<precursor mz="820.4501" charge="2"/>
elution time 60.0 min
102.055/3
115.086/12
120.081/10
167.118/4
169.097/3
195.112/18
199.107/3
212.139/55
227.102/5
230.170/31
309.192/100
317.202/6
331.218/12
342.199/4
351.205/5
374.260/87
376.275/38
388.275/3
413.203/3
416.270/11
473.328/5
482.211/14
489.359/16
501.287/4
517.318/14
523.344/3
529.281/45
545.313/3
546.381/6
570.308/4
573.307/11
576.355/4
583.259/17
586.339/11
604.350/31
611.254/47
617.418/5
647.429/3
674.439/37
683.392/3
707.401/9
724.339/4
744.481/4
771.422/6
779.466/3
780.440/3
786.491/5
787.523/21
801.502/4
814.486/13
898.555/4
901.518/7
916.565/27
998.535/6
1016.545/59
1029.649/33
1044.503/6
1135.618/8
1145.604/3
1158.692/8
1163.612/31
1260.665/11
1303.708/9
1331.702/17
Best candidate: [+229.1629]-TC[+47.9847]EIEIGQLK[+229.1629] - 0.90
Modifications: a TMT 6/10/11-plex tag on the N-terminus, trioxidation on C2 and a TMT 6/10/11-plex tag on K10 | Elemental formula: C64[13C]8H124N14[15N]2O24S | Monoisotopic mass: 1638.8904 Da | Error: -2.9 ppm | Matched intensity: 32% | Protein's organism: Mus musculus | Neutral mass: 1638.886 Da | Residues the ladder does not order: none
Fragment matches: 102.055 -> imm(E); 230.170 -> tag ion; 331.218 -> b1; 376.275 -> y1; 482.211 -> b2; 489.359 -> y2; 583.259 -> a3; 611.254 -> b3; 617.418 -> y3; 674.439 -> y4; 724.339 -> b4; 787.523 -> y5; 898.555 -> y6-H2O; 916.565 -> y6; 1029.649 -> y7; 1158.692 -> y8

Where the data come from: The material is from Mus musculus. Experimental condition: strain: C57BL/6J; material: quadriceps muscle; extract: TiO2 phosphopeptide enrichment (acetyl-lysine flow-through); sex: female; mixed groups: young, aged, aged + Corylin, pooled reference. Digestion enzyme: trypsin. Instrument of acquisition: Orbitrap Fusion Lumos.